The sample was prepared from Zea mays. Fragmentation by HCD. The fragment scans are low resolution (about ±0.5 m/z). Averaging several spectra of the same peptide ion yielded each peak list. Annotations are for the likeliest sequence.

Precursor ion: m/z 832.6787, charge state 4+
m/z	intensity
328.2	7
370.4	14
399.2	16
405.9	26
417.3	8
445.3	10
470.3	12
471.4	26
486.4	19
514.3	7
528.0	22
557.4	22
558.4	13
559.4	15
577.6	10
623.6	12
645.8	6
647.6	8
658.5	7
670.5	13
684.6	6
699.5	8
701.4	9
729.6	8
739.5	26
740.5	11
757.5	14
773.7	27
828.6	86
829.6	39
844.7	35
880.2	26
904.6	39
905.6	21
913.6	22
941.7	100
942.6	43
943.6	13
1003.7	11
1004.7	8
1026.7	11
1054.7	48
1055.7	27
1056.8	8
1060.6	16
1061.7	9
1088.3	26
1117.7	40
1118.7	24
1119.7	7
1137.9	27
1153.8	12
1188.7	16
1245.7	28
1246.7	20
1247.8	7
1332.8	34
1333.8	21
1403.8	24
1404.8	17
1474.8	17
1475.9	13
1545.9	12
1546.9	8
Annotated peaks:
399.2: y3
417.3: y7(2+)
471.4: b9(2+)
486.4: y4
528.0: b10(2+)
557.4: b5
559.4: y11(2+)
577.6: b11(2+)
623.6: y13(2+)
670.5: b6
739.5: b7-H2O
757.5: b7
773.7: y17(2+)
844.7: y19(2+)
880.2: y20(2+)
904.6: y8
905.6: y8 isotope
913.6: a9
941.7: b9
942.6: b9 isotope
1003.7: y9
1004.7: y9 isotope
1026.7: a10
1054.7: b10
1055.7: b10 isotope
1060.6: y10
1061.7: y10 isotope
1088.3: y24(2+)
1117.7: y11
1118.7: y11 isotope
1137.9: y25(2+)
1153.8: b11
1188.7: y12
1245.7: y13
1246.7: y13 isotope
1332.8: y14
1333.8: y14 isotope
1403.8: y15
1404.8: y15 isotope
1474.8: y16
1475.9: y16 isotope
1545.9: y17
1546.9: y17 isotope
Best match: RALTDLSALLVDDDAAAAAAASGAGGVASFLSSHR, confident
Modifications: none
Formula: C141H231N43O50
Calculated mass: 3326.6855 Da
Intensity explained: 76%
Bond coverage: 21 of 34
Order not fixed by the main ion series: R1-D5, A8-L9, D12-A15, S29-L31, S33-R35